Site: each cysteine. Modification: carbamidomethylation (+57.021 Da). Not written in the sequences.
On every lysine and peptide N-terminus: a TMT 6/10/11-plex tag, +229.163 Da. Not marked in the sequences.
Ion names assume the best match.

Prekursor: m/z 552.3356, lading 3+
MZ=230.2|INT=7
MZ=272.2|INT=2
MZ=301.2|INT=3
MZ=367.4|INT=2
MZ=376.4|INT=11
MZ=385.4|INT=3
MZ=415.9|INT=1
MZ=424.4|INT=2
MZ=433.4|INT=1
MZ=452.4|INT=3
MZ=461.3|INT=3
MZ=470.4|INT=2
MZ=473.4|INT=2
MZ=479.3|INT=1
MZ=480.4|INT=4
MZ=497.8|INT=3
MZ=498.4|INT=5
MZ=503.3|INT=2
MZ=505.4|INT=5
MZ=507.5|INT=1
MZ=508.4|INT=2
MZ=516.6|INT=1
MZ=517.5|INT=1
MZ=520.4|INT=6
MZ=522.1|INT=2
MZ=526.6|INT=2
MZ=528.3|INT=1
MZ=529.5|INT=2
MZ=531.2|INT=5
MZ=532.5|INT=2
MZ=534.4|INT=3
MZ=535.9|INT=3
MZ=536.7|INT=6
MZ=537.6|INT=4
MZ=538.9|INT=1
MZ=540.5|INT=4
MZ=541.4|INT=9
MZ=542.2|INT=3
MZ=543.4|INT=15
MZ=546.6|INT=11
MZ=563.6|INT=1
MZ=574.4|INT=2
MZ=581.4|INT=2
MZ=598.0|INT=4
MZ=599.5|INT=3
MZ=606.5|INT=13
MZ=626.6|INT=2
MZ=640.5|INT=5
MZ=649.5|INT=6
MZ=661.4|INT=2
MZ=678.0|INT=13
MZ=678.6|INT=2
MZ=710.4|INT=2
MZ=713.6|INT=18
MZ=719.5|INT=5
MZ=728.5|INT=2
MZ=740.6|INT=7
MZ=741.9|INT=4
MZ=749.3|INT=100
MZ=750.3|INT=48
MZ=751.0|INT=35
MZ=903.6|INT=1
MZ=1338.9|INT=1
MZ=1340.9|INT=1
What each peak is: {"y1": 376.4, "y3^2": 424.4, "y4^2": 497.8, "y5^2": 541.4, "y6^2": 598.0, "y7^2": 678.0, "b1": 301.2, "b2": 461.3, "b3": 574.4, "b4": 661.4, "b7^2": 640.5, "prec-H2O^3": 546.6}
Likeliest peptide: ACISFNKK
Match confidence: strong, 90%
Other candidates: none close
Modified residues: only the fixed ones; Elemental formula: C66[13C]12H130N15[15N]3O18S; Share of listed intensity explained: 16%; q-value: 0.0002; Species: Homo sapiens; Observed mass: 1653.985 Da

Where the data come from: The sample under study is from Homo sapiens. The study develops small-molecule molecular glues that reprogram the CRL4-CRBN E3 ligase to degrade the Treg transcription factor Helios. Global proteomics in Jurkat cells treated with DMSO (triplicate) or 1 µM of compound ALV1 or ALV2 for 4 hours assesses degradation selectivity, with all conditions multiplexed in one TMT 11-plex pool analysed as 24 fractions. Recorded for this sample: run type: fraction series; strain: Jurkat; material: cells; health: T-cell acute lymphoblastic leukemia cell line; time: 4 hours; tmt channels: vehicle (DMSO) x3, ALV1 1 µM, ALV2 1 µM; fraction: 16. Enzyme used for proteolysis: trypsin. Note that the data were acquired on Orbitrap Fusion Lumos with CID fragmentation. MS2 resolution: low (0.5 m/z tolerance).